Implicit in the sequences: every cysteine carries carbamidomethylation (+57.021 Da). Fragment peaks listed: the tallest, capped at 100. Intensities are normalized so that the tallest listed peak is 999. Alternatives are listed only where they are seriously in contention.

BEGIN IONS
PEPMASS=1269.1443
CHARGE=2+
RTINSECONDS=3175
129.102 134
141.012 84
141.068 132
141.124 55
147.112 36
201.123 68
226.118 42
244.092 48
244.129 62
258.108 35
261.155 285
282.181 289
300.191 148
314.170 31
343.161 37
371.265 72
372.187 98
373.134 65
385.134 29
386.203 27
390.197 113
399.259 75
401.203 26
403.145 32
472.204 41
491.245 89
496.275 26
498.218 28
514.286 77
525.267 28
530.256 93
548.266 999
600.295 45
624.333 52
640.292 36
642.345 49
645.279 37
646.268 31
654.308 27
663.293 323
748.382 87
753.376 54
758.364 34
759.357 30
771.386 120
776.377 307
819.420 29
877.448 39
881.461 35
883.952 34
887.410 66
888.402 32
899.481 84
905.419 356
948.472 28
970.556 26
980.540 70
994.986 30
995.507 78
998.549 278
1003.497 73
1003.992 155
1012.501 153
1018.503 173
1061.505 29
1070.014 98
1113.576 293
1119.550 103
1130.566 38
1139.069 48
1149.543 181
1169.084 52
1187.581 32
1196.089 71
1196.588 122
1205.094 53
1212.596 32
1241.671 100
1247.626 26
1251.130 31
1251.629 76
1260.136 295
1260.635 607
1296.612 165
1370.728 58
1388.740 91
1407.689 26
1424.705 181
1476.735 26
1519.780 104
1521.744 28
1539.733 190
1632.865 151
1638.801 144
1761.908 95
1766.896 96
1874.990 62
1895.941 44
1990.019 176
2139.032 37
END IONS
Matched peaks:
129.102 → y1-H2O
147.112 → y1
201.123 → b2
244.092 → internal DQ
244.129 → y2-NH3
258.108 → internal QE
261.155 → y2
282.181 → b3-H2O
300.191 → b3
314.170 → internal VVD
343.161 → internal VDQ
371.265 → a4
372.187 → y3-H2O
373.134 → internal DQE
386.203 → internal QEK
390.197 → y3
399.259 → b4
401.203 → internal SVVD
403.145 → internal DGTE
472.204 → internal VDQE
491.245 → y4
496.275 → b5-H2O
514.286 → b5
530.256 → y5-H2O
548.266 → y5
624.333 → b6-H2O
640.292 → y11-NH3++
642.345 → b6
645.279 → y6-H2O
646.268 → y6-NH3
663.293 → y6
753.376 → b7-H2O
758.364 → y7-H2O
759.357 → y7-NH3
771.386 → b7
776.377 → y7
881.461 → b15++
883.952 → y15++
887.410 → y8-H2O
899.481 → b8
905.419 → y8
948.472 → y16++
970.556 → a9
980.540 → b9-H2O
995.507 → b17++
998.549 → b9
1003.497 → y17-H2O++
1003.992 → y17-NH3++
1012.501 → y17++
1018.503 → y9
1061.505 → y18-NH3++
1070.014 → y18++
1113.576 → b10
1119.550 → y19++
1139.069 → b20++
1149.543 → y10
1169.084 → y20++
1187.581 → b21-NH3++
1196.089 → b21++
1196.588 → b21++ M+1
1212.596 → y21++
1241.671 → b11
1260.136 → prec-H2O++
1260.635 → prec-NH3++
1296.612 → y11
1370.728 → b12-H2O
1388.740 → b12
1407.689 → y12-NH3
1424.705 → y12
1519.780 → b13
1539.733 → y13
1632.865 → b14
1638.801 → y14
1761.908 → b15
1766.896 → y15
1874.990 → b16
1895.941 → y16
1990.019 → b17
2139.032 → y18
Proposed sequence: LSVVDQEKVDKFMIELDGTENK - 0.99
Precursor mass error: +0.4 ppm; Intensity explained: 91%; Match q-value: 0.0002; Source protein: Beta-enolase (ENO3, P13929); Taxon: Homo sapiens; Measured neutral mass: 2536.274 Da

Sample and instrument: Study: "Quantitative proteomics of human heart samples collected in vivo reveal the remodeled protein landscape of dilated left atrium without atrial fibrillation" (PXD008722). The sample was obtained from Homo sapiens. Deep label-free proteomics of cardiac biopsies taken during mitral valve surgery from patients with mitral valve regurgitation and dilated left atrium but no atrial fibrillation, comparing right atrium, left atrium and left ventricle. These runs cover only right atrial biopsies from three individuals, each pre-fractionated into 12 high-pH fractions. Experimental condition: material: right atrium biopsy; clinical group: mitral valve regurgitation; fraction: 3. Digestion was done with trypsin. The mass spectrometer used was Q Exactive, with HCD as the fragmentation method.